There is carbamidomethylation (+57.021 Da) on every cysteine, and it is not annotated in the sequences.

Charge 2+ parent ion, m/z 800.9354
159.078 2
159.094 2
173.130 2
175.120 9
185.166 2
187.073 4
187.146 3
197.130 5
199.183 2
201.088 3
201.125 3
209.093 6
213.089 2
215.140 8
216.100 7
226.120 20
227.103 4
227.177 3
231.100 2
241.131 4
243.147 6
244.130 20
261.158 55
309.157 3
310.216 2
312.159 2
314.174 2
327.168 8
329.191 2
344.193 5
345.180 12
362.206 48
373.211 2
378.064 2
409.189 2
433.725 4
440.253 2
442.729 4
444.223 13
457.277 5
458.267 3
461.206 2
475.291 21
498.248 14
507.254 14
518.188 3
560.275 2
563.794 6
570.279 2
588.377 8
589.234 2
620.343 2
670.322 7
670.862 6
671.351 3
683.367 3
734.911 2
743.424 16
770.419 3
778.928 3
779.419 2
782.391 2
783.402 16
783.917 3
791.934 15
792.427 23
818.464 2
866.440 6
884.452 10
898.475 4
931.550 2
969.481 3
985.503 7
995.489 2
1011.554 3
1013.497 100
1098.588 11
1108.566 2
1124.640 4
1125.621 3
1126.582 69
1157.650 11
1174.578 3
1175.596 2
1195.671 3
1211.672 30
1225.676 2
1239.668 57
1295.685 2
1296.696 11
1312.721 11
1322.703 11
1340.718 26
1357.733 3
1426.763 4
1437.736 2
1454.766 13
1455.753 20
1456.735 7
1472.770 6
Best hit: DATRPELTEILTNK (confidence 99%)
Explained intensity: 81%; Bond coverage: 11 of 13; From protein: Cellular retinaldehyde-binding protein (732889, Q1HQ95); Precursor neutral mass: 1599.856 Da; Residues the ladder does not order: T3-R4, P5-E6
Explained peaks: {"159.078": "a2+", "187.073": "b2+", "187.146": "LT-CO internal", "197.130": "LT-H2O internal", "199.183": "IL-CO internal", "209.093": "PE-H2O internal", "213.089": "TE-H2O internal", "215.140": "LT internal", "216.100": "TN internal", "227.103": "PE internal", "227.177": "IL internal", "231.100": "TE internal", "243.147": "y2-H2O+", "244.130": "y2-NH3+", "261.158": "y2+", "344.193": "y3-H2O+", "345.180": "y3-NH3+", "362.206": "y3+", "433.725": "b8-H2O++", "442.729": "b8++", "444.223": "b4+", "457.277": "y4-H2O+", "458.267": "y4-NH3+", "475.291": "y4+", "498.248": "b9-H2O++", "507.254": "b9++", "563.794": "b10++", "570.279": "PELTE internal", "588.377": "y5+", "620.343": "b11++", "670.322": "b6+", "670.862": "b12++", "683.367": "PELTEI internal", "734.911": "y13-NH3++", "743.424": "y13++", "783.402": "b7+", "791.934": "precursor-H2O++", "792.427": "precursor-NH3++", "818.464": "y7+", "866.440": "b8-H2O+", "884.452": "b8+", "931.550": "y8+", "985.503": "a9+", "995.489": "b9-H2O+", "1013.497": "b9+", "1098.588": "a10+", "1108.566": "b10-H2O+", "1126.582": "b10+", "1157.650": "y10+", "1211.672": "a11+", "1239.668": "b11+", "1312.721": "a12+", "1322.703": "b12-H2O+", "1340.718": "b12+", "1426.763": "a13+", "1437.736": "b13-NH3+", "1454.766": "b13+"}

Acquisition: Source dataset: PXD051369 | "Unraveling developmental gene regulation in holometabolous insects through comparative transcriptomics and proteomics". The sample was taken from Bombyx mori. Sample conditions: material: whole animal; time: egg, freshly laid (white); stage: egg. Cleavage enzyme: trypsin. Instrument: Orbitrap Exploris 480; fragmentation: HCD.